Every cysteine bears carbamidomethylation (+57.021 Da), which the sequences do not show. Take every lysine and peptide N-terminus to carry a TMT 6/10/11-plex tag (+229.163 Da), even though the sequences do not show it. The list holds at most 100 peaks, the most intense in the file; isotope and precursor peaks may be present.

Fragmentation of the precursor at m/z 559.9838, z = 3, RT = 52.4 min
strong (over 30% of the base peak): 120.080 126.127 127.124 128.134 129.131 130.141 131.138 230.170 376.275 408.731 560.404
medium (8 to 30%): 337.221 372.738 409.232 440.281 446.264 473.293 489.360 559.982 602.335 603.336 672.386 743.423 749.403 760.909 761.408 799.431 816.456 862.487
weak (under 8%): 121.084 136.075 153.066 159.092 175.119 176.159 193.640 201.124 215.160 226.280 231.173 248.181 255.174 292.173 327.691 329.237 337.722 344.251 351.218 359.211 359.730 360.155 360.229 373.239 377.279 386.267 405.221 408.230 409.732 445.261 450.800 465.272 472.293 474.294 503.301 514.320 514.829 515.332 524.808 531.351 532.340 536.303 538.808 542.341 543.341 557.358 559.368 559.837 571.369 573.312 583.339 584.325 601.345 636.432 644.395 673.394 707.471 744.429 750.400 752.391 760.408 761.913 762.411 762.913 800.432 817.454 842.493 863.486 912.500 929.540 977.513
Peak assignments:
| m/z | ion |
|---|---|
| 376.275 | y1 +K |
| 473.293 | y2 +N[-17.0265] |
| 602.335 | y3 +E |
| 749.403 | y4 +F |
| 862.487 | y5 +L |
| 977.513 | y6 +D |
| 386.267 | b1 +R |
| 193.640 | b1++ |
| 351.218 | b4++ +APF |
| 816.456 | b5 +D |
| 408.731 | b5++ |
| 929.540 | b6 +L |
| 465.272 | b6++ |
| 538.808 | b7++ +F |
| 584.325 | y3-H2O |
| 440.281 | b2-NH3 |
| 799.431 | b5-NH3 |
| 559.982 | precursor+++ |
| 360.155 | int. PFD |
| 120.080 | immonium F |
| 230.170 | cleaved tag |
| 126.127 | reporter ion |
| 127.124 | reporter ion |
| 128.134 | reporter ion |
| 129.131 | reporter ion |
| 130.141 | reporter ion |
| 131.138 | reporter ion |
| 121.084 | immonium F M+1 |
| 231.173 | cleaved tag M+1 |
| 377.279 | y1 M+1 |
| 409.232 | b5++ M+1 |
| 409.732 | b5++ M+2 |
| 474.294 | y2 M+1 |
| 603.336 | y3 M+1 |
| 750.400 | y4 M+1 |
| 800.432 | b5-NH3 M+1 |
| 817.454 | b5 M+1 |
| 863.486 | y5 M+1 |
Match: RAPFDLFEN[-17.0265]K
How sure: moderate, 75%

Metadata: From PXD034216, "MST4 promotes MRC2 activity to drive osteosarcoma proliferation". Organism of origin: Homo sapiens. Recorded for this sample: strain: SaOS-2; material: osteosarcoma cells; tmt mix: MST4 overexpression and empty vector control, three replicates each. Protease: trypsin. MS instrument: Orbitrap Fusion | fragmentation: HCD.